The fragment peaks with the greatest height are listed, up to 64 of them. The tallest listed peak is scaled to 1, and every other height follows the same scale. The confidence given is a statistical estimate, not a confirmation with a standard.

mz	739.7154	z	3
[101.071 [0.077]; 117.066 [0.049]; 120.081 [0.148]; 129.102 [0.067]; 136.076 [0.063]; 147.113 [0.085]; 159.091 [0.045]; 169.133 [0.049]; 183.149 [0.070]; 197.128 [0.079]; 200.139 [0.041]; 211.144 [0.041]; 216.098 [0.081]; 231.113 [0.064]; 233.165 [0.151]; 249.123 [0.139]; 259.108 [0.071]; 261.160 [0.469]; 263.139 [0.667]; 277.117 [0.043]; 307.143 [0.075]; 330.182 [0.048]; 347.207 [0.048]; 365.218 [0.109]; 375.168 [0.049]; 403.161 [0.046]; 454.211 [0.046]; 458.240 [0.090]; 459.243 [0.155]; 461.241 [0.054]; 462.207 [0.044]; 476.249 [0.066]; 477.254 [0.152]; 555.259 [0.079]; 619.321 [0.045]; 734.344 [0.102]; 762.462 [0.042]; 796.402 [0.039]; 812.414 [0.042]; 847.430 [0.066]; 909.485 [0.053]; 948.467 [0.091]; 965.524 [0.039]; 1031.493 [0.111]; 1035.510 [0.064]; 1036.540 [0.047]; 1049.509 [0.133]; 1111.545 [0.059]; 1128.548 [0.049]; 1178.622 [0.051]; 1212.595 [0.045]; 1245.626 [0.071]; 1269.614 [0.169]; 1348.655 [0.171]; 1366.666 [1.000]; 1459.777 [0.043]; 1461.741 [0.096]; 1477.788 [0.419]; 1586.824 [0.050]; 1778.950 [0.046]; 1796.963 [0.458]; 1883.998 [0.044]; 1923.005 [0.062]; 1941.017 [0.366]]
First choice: EFGSPIRPVAQSTLDQASWK
Confidence in the match: 99%
Mods: none; Molecular formula: C99H153N27O31; Calculated mass: 2216.1226 Da; Intensity explained: 27%; Backbone bonds with an ion: 9 of 19; Source protein: Nuclear pore complex protein Nup155a (NbNup155a, W6JLG5); Neutral mass: 2216.124 Da
Interpreted peaks:
[101.071 [0.077] Imm-Q; 117.066 [0.049] unassigned; 120.081 [0.148] Imm-F; 129.102 [0.067] y1-H2O; 136.076 [0.063] unassigned; 147.113 [0.085] y1; 159.091 [0.045] Imm-W; 169.133 [0.049] unassigned; 183.149 [0.070] unassigned; 197.128 [0.079] unassigned; 200.139 [0.041] unassigned; 211.144 [0.041] unassigned; 216.098 [0.081] unassigned; 231.113 [0.064] unassigned; 233.165 [0.151] unassigned; 249.123 [0.139] a2; 259.108 [0.071] b2-H2O; 261.160 [0.469] unassigned; 263.139 [0.667] unassigned; 277.117 [0.043] b2; 307.143 [0.075] unassigned; 330.182 [0.048] unassigned; 347.207 [0.048] unassigned; 365.218 [0.109] unassigned; 375.168 [0.049] unassigned; 403.161 [0.046] b4-H2O; 454.211 [0.046] unassigned; 458.240 [0.090] unassigned; 459.243 [0.155] unassigned; 461.241 [0.054] unassigned; 462.207 [0.044] unassigned; 476.249 [0.066] unassigned; 477.254 [0.152] unassigned; 555.259 [0.079] unassigned; 619.321 [0.045] y5; 734.344 [0.102] y6; 762.462 [0.042] unassigned; 796.402 [0.039] unassigned; 812.414 [0.042] unassigned; 847.430 [0.066] y7; 909.485 [0.053] unassigned; 948.467 [0.091] unassigned; 965.524 [0.039] b9-H2O; 1031.493 [0.111] unassigned; 1035.510 [0.064] y9; 1036.540 [0.047] unassigned; 1049.509 [0.133] unassigned; 1111.545 [0.059] unassigned; 1128.548 [0.049] unassigned; 1178.622 [0.051] unassigned; 1212.595 [0.045] unassigned; 1245.626 [0.071] unassigned; 1269.614 [0.169] unassigned; 1348.655 [0.171] unassigned; 1366.666 [1.000] unassigned; 1459.777 [0.043] unassigned; 1461.741 [0.096] unassigned; 1477.788 [0.419] unassigned; 1586.824 [0.050] y14; 1778.950 [0.046] y16-H2O; 1796.963 [0.458] y16; 1883.998 [0.044] y17; 1923.005 [0.062] y18-H2O; 1941.017 [0.366] y18]

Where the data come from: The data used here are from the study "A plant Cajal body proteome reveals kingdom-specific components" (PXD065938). Taxonomy: Nicotiana benthamiana. Sample conditions: material: leaf nuclear fractions and isolated Cajal bodies; extract: fluorescence-activated sorted nuclei and particles, crosslink reversed; method: label-free, Orbitrap Exploris 480, top20 HCD; pooled peak list. Peptides were generated by digestion with trypsin. Where isotope peaks gave a fragment's charge, it was converted to its singly charged m/z.